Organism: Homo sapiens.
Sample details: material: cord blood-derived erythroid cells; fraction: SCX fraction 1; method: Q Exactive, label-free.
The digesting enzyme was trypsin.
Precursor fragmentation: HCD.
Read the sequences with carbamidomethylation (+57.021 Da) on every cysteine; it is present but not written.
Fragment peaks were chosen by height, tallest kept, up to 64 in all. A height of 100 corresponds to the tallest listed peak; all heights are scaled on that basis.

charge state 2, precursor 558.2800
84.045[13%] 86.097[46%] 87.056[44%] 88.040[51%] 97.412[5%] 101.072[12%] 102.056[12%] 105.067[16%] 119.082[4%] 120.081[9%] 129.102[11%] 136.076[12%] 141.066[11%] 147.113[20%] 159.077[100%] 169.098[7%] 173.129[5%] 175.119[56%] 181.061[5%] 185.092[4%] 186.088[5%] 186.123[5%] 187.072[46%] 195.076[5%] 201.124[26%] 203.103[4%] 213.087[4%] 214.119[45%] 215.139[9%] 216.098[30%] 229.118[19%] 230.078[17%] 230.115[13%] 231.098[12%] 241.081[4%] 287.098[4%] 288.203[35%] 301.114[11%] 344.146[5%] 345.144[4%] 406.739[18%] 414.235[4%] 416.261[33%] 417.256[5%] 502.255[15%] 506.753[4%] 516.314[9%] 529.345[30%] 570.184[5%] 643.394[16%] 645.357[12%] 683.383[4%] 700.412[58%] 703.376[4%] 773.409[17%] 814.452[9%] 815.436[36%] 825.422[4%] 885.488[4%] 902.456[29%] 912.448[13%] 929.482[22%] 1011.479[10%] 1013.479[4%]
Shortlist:
#1 DANN[Deamidated]GNLQLR (prob. 90%)
PTMs: deamidation on N4
Chemical formula: C44H74N16O18
Theoretical neutral mass: 1114.5367 Da
Error: +7.8 ppm
Backbone bonds with an ion: 8 of 9
From protein: Lupus La protein (SSB, P05455)
Observed mass: 1114.545 Da
Matched peaks:
84.045[13%][imm. Q-17] 86.097[46%][imm. L/I] 87.056[44%][imm. N] 88.040[51%][a1] 97.412[5%][n/a] 101.072[12%][imm. Q] 102.056[12%][n/a] 105.067[16%][n/a] 119.082[4%][n/a] 120.081[9%][n/a] 129.102[11%][n/a] 136.076[12%][n/a] 141.066[11%][n/a] 147.113[20%][n/a] 159.077[100%][a2] 169.098[7%][n/a] 173.129[5%][n/a] 175.119[56%][y1] 181.061[5%][n/a] 185.092[4%][n/a] 186.088[5%][int. AN] 186.123[5%][n/a] 187.072[46%][b2] 195.076[5%][n/a] 201.124[26%][n/a] 203.103[4%][n/a] 213.087[4%][n/a] 214.119[45%][n/a] 215.139[9%][n/a] 216.098[30%][n/a] 229.118[19%][n/a] 230.078[17%][int. NN[Deamidated]] 230.115[13%][n/a] 231.098[12%][n/a] 241.081[4%][n/a] 287.098[4%][int. NN[Deamidated]G] 288.203[35%][y2] 301.114[11%][b3] 344.146[5%][n/a] 345.144[4%][n/a] 406.739[18%][n/a] 414.235[4%][n/a] 416.261[33%][y3] 417.256[5%][n/a] 502.255[15%][n/a] 506.753[4%][n/a] 516.314[9%][n/a] 529.345[30%][y4] 570.184[5%][b6-17] 643.394[16%][y5] 645.357[12%][n/a] 683.383[4%][y6-17] 700.412[58%][y6] 703.376[4%][n/a] 773.409[17%][n/a] 814.452[9%][n/a] 815.436[36%][y7] 825.422[4%][n/a] 885.488[4%][n/a] 902.456[29%][n/a] 912.448[13%][y8-17] 929.482[22%][y8] 1011.479[10%][n/a] 1013.479[4%][n/a]